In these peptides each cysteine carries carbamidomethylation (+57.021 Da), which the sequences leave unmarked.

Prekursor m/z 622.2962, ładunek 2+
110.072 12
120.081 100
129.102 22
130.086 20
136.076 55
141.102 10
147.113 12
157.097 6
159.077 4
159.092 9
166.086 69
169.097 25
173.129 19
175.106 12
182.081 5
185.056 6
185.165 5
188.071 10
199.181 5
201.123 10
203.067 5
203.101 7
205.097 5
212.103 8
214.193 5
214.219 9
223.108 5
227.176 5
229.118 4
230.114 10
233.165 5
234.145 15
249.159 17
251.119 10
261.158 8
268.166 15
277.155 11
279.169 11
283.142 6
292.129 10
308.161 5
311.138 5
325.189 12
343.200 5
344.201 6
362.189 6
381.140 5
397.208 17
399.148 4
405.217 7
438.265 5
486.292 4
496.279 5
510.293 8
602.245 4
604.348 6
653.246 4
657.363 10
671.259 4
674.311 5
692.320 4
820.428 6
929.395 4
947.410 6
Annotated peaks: 120.081: immonium F; 166.086: y1; 136.076: immonium Y; 249.159: a2; 279.169: y2; 277.155: b2; 261.158: y2-H2O; 405.217: b3; 947.410: b9-H2O; 674.311: b6-H2O; 692.320: b6
Proposed peptides:
1) IYQGTEADSIF	99%
Mods: none
Calculated mass: 1242.5768 Da
Backbone bonds with an ion: 5 of 10
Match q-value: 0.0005
Protein: Complement C1q subcomponent subunit A (C1qa, P98086)
Peptide ends: one end was not made by the enzyme
Residues the ladder does not order: I1-Y2, G4-E6, A7-S9

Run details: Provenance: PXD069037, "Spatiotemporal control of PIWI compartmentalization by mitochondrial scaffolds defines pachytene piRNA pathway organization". This one is from Mus musculus. Sample conditions: material: testis; genotype: wild type; time: adult; extract: immunoprecipitate. The peptides result from digestion with trypsin. The instrument was Q Exactive. Processing: isotope clusters collapsed and converted to charge 1; other peaks left as measured.